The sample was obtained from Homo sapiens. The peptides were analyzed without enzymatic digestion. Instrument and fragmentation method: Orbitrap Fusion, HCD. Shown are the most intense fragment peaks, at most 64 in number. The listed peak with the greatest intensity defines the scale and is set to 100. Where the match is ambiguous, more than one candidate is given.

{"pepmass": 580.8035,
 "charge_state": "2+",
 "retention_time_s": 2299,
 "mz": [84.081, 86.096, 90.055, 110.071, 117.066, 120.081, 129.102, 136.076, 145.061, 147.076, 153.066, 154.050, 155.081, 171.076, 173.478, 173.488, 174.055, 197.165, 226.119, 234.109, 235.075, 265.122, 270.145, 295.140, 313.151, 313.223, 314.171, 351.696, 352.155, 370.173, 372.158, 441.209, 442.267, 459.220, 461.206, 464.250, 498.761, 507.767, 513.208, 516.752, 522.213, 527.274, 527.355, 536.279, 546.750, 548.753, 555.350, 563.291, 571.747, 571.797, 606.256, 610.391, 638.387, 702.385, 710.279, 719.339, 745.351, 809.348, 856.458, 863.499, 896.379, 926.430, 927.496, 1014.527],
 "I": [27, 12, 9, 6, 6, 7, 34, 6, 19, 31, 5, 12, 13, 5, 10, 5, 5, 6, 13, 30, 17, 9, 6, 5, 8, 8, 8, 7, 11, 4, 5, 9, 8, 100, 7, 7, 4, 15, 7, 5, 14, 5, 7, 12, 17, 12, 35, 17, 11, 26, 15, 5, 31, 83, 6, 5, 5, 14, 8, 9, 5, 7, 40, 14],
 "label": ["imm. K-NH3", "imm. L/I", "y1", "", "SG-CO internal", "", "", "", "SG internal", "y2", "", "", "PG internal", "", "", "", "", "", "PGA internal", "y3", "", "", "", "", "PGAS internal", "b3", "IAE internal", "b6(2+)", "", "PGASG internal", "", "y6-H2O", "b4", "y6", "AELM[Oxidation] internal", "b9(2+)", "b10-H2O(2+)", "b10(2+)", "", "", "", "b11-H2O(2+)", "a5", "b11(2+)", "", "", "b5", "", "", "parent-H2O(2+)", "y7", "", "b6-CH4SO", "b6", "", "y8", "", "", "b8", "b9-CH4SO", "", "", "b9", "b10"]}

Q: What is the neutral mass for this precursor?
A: Using (m/z − 1.00728) × 2, the mass is 1159.592 Da.

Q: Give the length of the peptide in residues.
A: The peptide is 12 residues long.

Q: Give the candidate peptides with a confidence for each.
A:
* KIAELM[Oxidation]PGASGA (confidence 99%)

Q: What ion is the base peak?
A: The ion at m/z 459.220 is y6, corresponding to the last 6 residues (PGASGA), charge 1+.